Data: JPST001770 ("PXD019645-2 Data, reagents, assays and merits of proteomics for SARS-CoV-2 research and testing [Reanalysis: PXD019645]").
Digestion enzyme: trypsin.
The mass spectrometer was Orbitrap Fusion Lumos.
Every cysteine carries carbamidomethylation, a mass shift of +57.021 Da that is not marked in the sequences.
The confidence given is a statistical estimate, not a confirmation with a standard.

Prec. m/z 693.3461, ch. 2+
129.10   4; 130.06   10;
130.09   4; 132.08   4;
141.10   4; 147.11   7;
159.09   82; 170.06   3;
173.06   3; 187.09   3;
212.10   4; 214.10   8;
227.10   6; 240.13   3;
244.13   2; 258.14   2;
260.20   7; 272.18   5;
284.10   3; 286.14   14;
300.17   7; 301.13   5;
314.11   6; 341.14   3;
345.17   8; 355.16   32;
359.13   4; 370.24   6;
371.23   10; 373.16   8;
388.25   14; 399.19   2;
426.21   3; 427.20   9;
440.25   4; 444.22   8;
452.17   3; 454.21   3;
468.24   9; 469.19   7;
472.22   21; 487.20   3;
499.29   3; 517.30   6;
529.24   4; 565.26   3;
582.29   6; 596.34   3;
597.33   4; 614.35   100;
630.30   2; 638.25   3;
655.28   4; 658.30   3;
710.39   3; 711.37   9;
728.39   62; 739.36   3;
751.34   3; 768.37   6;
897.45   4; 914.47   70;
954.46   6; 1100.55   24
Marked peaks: 147.11 = y1 | 260.20 = y2 | 388.25 = y3 | 517.30 = y4 | 614.35 = y5 | 728.39 = y6 | 914.47 = y7 | 1100.55 = y8 | 173.06 = b2 | 286.14 = b3 | 472.22 = b4 | 658.30 = b5 | 129.10 = y1-H2O | 130.09 = y1-NH3 | 370.24 = y3-H2O | 371.23 = y3-NH3 | 596.34 = y5-H2O | 597.33 = y5-NH3 | 711.37 = y6-NH3 | 897.45 = y7-NH3 | 454.21 = b4-H2O | 258.14 = a3 | 444.22 = a4 | 630.30 = a5 | 212.10 = int. NP | 227.10 = int. PE | 272.18 = int. IW-CO | 300.17 = int. IW | 301.13 = int. WN | 341.14 = int. NPE | 345.17 = int. WW-CO | 355.16 = int. PEQ | 373.16 = int. WW | 468.24 = int. PEQL | 159.09 = imm W
Matches:
1. GDIWWNPEQLK	0.99
Molecular formula: C65H92N16O18 | Matched intensity: 82% | Bonds covered: 9 of 10 | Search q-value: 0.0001 | Measured neutral mass: 1384.678 Da | Residues the ladder does not order: G1-D2